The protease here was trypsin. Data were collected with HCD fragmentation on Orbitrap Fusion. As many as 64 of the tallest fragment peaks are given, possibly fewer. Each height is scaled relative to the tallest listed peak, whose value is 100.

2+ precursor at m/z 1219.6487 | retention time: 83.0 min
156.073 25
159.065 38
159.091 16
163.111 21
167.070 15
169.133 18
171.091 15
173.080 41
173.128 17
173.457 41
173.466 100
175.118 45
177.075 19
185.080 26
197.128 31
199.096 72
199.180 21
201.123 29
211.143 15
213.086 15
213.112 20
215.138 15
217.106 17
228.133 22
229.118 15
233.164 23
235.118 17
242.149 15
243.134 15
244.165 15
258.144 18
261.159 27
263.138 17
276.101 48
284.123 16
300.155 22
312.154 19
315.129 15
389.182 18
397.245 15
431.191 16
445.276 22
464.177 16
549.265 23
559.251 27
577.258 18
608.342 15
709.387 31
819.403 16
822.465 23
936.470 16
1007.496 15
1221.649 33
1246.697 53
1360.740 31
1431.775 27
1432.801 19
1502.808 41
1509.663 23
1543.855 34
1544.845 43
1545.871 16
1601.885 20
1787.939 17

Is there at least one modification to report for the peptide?
No.

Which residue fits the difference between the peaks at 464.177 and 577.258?
The separation is 113.081, consistent with leucine or isoleucine (L/I) at residue mass 113.084.

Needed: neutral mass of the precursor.
First m/z − 1.00728, then × 2: 2437.283 Da.

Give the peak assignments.
y4 at 445.276 | y5 +Y at 608.342 | y6 +T at 709.387 | y7 +L at 822.465 | y11 at 1246.697 | y12 +N at 1360.740 | y13 +A at 1431.775 | y14 +A at 1502.808 | y15 +V at 1601.885 | b5 at 464.177 | b6 +I at 577.258 | b9 +FLV at 936.470 | b10 +A at 1007.496 | y2-NH3 at 258.144 | b6-H2O at 559.251 | b8-H2O at 819.403 | a6 at 549.265 | int(VAA) at 242.149 | int(PVD) at 312.154

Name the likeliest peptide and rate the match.
SGFDGIFLVAANPVDILTYAVQK
Confidence: 99%
Other possibilities: n/a

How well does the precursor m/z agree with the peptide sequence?
Theory gives m/z 1219.6519; the error is then -2.7 ppm.

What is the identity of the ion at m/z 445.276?
m/z 445.276 = y4; the last 4 residues (AVQK), charge 1+.